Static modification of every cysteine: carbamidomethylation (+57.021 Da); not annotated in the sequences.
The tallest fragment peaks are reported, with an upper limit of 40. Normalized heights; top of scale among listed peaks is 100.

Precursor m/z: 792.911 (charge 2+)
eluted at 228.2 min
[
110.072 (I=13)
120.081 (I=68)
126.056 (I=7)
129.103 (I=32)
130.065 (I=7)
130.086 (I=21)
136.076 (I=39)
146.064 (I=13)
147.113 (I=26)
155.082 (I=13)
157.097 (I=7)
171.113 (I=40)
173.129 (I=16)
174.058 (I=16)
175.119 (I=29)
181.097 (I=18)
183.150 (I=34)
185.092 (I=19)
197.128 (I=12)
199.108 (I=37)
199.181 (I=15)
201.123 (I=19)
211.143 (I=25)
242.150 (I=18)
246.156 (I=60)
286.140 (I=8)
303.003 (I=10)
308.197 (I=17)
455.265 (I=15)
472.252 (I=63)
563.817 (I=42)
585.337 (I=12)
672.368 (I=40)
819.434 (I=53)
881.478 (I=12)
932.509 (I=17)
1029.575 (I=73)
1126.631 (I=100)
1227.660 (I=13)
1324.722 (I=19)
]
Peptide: [+42.0106]-MSPTPPLFSLPEAR (secure)
Molecular formula: C72H113N17O21S
Residues the ladder does not order: P11-E12
Peak labels: immonium F at 120.081, a1 at 146.064, internal SP-CO at 157.097, internal PT-CO at 171.113, internal SL-CO at 173.129, b1 at 174.058, y1 at 175.119, internal PT-H2O at 181.097, internal PL-CO at 183.150, internal SP at 185.092, internal PT at 199.108, internal SL at 201.123, internal PL at 211.143, y2 at 246.156, internal SPT at 286.140, internal PPL at 308.197, internal PPLF at 455.265, y4 at 472.252, y10++ at 563.817, y5 at 585.337, y6 at 672.368, y7 at 819.434, y8 at 932.509, y9 at 1029.575, y10 at 1126.631, y11 at 1227.660, y12 at 1324.722

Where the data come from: Organism: Homo sapiens. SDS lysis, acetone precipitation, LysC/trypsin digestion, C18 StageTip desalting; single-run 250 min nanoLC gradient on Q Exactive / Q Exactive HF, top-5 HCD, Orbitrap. The sample: material: cell line; strain: HEYA8. The peptides result from digestion with trypsin. Fragmentation method: HCD.